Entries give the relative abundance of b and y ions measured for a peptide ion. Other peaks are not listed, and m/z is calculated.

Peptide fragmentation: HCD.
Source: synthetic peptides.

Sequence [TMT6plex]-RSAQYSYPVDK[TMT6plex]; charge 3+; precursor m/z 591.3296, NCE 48
- 376.276 = 100 <y(1)>
- 491.303 = 58 <y(2)>
- 336.703 = 39 <b(4)^2+>
- 590.371 = 32 <y(3)>
- 687.424 = 27 <y(4)>
- 461.751 = 20 <b(6)^2+>
- 672.399 = 17 <b(4)>
- 418.235 = 16 <b(5)^2+>
- 544.340 = 16 <b(3)>
- 473.303 = 13 <b(2)>
- 386.271 = 10 <b(1)>
- 272.674 = 8 <b(3)^2+>
- 237.155 = 7 <b(2)^2+>
- 193.639 = 6 <b(1)^2+>
- 922.494 = 6 <b(6)>
- 835.462 = 4 <b(5)>
- 344.216 = 2 <y(4)^2+>
- 650.343 = 2 <y(9)^2+>
- 850.487 = 2 <y(5)>
- 543.282 = 1 <b(7)^2+>
- 1085.558 = 1 <b(7)>

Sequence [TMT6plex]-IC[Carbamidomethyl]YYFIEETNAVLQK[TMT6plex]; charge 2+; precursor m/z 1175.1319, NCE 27
- 617.418 = 100 <y(3)>
- 376.276 = 87 <y(1)>
- 504.334 = 62 <y(2)>
- 1089.564 = 62 <b(6)>
- 343.254 = 51 <b(1)>
- 829.412 = 51 <b(4)>
- 1260.700 = 46 <y(9)>
- 666.348 = 41 <b(3)>
- 976.480 = 38 <b(5)>
- 1002.615 = 33 <y(7)>
- 1131.657 = 33 <y(8)>
- 503.285 = 31 <b(2)>
- 716.487 = 31 <y(4)>
- 1218.607 = 31 <b(7)>
- 1373.784 = 28 <y(10)>
- 1520.852 = 26 <y(11)>
- 787.524 = 18 <y(5)>
- 901.567 = 18 <y(6)>
- 1347.649 = 18 <b(8)>
- 1732.845 = 13 <b(12)>
- 1633.777 = 10 <b(11)>
- 1845.929 = 10 <b(13)>
- 1448.697 = 8 <b(9)>

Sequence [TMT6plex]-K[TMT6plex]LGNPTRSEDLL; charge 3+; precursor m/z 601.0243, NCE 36
- 436.292 = 100 <b(4)^2+>
- 778.943 = 74 <b(10)^2+>
- 294.218 = 37 <b(1)^2+>
- 379.270 = 32 <b(3)^2+>
- 930.489 = 32 <y(8)>
- 132.102 = 26 <y(1)>
- 350.760 = 26 <b(2)^2+>
- 535.342 = 26 <b(6)^2+>
- 1101.553 = 26 <y(10)>
- 835.486 = 16 <b(11)^2+>
- 245.186 = 11 <y(2)>
- 871.577 = 11 <b(4)>
- 1214.638 = 11 <y(11)>
- 1044.532 = 5 <y(9)>

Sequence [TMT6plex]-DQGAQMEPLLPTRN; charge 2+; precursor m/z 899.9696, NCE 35
- 345.197 = 100 <b(1)>
- 989.456 = 66 <b(7)>
- 729.373 = 60 <b(5)>
- 810.483 = 60 <y(7)>
- 487.262 = 46 <y(4)>
- 601.314 = 34 <b(4)>
- 473.256 = 32 <b(2)>
- 860.413 = 32 <b(6)>
- 530.277 = 28 <b(3)>
- 1199.593 = 20 <b(9)>
- 833.943 = 14 <b(13)^2+>
- 1454.742 = 14 <y(13)>
- 600.346 = 12 <y(5)>
- 1312.677 = 12 <b(10)>
- 1326.683 = 11 <y(12)>
- 1070.566 = 8 <y(9)>
- 1086.509 = 8 <b(8)>
- 1198.625 = 7 <y(10)>
- 289.162 = 6 <y(2)>
- 939.526 = 6 <y(8)>
- 1269.662 = 4 <y(11)>
- 390.210 = 3 <y(3)>
- 713.430 = 2 <y(6)>
- 1510.777 = 2 <b(12)>
- 133.061 = 1 <y(1)>